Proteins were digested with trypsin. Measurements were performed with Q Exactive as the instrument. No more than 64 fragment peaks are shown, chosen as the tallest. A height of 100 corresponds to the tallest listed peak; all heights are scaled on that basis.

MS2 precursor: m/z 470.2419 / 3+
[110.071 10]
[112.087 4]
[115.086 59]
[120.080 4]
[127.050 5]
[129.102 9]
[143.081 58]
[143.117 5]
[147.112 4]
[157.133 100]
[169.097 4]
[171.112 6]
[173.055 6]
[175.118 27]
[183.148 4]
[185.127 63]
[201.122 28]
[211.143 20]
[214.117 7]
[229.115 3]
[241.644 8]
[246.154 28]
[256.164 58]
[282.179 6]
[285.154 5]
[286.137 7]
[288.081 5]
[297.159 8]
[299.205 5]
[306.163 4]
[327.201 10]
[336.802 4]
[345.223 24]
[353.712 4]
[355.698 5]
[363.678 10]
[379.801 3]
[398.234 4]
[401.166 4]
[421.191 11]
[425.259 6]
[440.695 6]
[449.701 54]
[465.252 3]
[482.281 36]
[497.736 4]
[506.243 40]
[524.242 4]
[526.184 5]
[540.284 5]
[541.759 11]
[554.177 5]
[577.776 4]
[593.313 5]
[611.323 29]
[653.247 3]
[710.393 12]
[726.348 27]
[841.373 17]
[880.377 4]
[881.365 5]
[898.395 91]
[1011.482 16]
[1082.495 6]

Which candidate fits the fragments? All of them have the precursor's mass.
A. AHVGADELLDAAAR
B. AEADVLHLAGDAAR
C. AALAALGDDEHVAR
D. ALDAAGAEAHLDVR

C = AALAALGDDEHVAR. Matched b and y ions stand at 2 for A, 2 for B, 20 for C and 4 for D.

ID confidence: 99%
Fragment assignments:
m/z 157.133: int. AL-CO
m/z 898.395: y8
m/z 185.127: int. AL
m/z 115.086: a2
m/z 256.164: b3
m/z 143.081: b2
m/z 449.701: y8^2
m/z 506.243: y9^2
m/z 482.281: y4
m/z 611.323: y5
m/z 246.154: y2
m/z 726.348: y6
m/z 175.118: y1
m/z 345.223: y3
m/z 841.373: y7
m/z 1011.482: y9
m/z 541.759: y10^2
m/z 421.191: y7^2
m/z 327.201: b4
m/z 363.678: y6^2
m/z 110.071: imm. H
m/z 297.159: y5-H2O^2
m/z 241.644: y4^2
m/z 173.055: int. GD
m/z 171.112: int. LG
m/z 440.695: y8-H2O^2
m/z 288.081: int. GDD
m/z 143.117: int. LG-CO
m/z 593.313: y5-H2O
m/z 299.205: a4
m/z 881.365: y8-NH3
m/z 306.163: y5^2
m/z 401.166: int. LGDD
m/z 880.377: y8-H2O
m/z 112.087: imm. R-NH3
m/z 398.234: b5
m/z 465.252: y4-NH3
Likely also present: DLGLDHIR [z=2] - b2 229.115, b3 286.137, y3 425.259, y4 540.284, y6 710.393